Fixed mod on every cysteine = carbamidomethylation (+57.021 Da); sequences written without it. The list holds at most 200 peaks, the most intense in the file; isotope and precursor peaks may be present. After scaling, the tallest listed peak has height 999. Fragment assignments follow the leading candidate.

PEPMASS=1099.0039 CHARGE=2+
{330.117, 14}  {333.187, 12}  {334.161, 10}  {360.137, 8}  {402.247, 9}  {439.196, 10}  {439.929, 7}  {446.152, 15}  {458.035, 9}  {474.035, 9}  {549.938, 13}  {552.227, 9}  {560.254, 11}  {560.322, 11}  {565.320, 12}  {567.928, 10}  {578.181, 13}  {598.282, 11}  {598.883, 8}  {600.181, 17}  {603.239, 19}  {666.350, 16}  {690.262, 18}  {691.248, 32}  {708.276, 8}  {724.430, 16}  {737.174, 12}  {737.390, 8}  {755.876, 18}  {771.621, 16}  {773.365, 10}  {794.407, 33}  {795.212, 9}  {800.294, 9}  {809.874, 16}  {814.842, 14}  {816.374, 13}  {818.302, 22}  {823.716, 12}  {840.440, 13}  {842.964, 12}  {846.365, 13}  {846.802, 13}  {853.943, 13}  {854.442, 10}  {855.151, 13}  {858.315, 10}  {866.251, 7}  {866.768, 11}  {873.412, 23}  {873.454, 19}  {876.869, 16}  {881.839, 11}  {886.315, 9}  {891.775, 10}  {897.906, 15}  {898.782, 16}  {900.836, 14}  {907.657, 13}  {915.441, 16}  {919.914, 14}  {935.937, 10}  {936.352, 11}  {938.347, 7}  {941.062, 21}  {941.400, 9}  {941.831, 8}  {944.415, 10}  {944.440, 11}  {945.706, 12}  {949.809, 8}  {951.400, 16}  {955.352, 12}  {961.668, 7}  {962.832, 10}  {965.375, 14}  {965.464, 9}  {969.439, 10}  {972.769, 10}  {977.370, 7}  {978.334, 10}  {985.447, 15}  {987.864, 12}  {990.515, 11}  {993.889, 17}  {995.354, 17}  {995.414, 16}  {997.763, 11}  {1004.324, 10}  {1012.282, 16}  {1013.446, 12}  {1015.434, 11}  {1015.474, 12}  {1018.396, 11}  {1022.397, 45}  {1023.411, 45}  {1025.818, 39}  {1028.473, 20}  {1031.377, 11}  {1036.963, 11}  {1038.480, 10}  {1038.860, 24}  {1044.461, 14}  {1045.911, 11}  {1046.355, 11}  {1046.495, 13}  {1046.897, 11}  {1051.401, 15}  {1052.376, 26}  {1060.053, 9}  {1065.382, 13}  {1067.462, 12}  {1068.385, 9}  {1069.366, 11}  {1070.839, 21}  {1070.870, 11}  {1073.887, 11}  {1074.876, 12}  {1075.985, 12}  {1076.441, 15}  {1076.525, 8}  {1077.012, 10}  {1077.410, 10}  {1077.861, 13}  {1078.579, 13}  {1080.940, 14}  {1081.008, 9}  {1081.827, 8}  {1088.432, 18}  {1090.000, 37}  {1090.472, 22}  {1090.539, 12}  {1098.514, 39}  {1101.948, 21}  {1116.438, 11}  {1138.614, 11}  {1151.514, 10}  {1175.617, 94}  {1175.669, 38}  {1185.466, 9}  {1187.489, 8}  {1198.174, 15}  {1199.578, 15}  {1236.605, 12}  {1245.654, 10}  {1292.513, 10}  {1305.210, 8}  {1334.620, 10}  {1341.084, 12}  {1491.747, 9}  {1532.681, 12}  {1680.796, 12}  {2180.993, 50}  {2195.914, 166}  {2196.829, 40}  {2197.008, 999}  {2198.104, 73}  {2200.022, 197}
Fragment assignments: 2197.01 (precursor), 1175.62 (y11), 1022.40 (b10), 1090.00 (precursor-H2O^2), 794.41 (y7), 1090.47 (precursor-NH3^2), 818.30 (b8), 690.26 (b7), 666.35 (y5), 897.91 (y17^2), 1078.58 (y10), 565.32 (y4), 858.32 (b9-NH3), 800.29 (b8-H2O), 737.39 (y6)
Putative IDs: {"LSSDDGDQGFPGNLGATVQYR": "55%", "anything else": "45%"}
Measured neutral mass: 2195.993 Da

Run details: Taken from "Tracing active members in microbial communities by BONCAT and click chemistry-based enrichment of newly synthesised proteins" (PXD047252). The study's record names Saccharomyces cerevisiae and Escherichia coli str. K-12 substr. W3110. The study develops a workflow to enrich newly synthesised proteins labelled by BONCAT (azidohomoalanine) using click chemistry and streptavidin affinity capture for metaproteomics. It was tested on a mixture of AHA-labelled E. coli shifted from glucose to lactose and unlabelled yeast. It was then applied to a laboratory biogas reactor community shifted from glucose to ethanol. Sample details: extract: newly synthesised protein eluate (amino acid-blocked streptavidin beads). Proteolysis was carried out with trypsin. Measured on Bruker Daltonics timsTOF series.